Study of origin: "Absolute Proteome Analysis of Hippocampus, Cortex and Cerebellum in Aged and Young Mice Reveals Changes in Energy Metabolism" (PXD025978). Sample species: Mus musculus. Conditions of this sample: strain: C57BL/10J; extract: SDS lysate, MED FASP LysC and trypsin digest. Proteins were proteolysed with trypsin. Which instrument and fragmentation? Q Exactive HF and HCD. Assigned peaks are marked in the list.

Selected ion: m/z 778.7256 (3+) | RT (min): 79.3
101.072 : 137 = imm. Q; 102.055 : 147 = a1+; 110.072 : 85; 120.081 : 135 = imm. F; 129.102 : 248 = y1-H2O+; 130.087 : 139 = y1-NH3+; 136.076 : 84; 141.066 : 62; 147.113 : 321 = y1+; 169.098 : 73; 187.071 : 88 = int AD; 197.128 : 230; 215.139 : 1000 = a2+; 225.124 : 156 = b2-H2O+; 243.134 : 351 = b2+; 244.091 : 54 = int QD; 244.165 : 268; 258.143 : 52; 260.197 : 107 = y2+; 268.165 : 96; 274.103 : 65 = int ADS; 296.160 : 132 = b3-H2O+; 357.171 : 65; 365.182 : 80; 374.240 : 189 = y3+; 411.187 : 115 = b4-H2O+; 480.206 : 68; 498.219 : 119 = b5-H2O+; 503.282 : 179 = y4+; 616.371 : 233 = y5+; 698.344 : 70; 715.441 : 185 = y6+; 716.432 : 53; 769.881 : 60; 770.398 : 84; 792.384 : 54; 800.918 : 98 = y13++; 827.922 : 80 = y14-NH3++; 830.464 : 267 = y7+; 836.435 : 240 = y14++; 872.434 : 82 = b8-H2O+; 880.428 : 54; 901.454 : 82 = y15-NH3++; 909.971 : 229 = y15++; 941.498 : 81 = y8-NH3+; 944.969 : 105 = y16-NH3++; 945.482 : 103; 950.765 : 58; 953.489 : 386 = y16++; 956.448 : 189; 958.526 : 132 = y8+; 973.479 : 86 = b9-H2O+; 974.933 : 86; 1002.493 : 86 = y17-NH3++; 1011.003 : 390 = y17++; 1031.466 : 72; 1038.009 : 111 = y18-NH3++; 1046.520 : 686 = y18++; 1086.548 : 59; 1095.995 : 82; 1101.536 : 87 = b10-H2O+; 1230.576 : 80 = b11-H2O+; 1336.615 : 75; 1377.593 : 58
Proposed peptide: ELADSFARTQEQQDVLENLK
Certainty: secure, 99%
Could also be: nothing close
Modifications: none
Calculated monoisotopic mass: 2333.1499 Da
Bonds covered: 14 of 19
From protein: Huntingtin-interacting protein 1 (Hip1, Q8VD75)
Organism: Mus musculus
Measured neutral mass: 2333.155 Da
Residues the ladder does not order: E1-L2, R8-Q12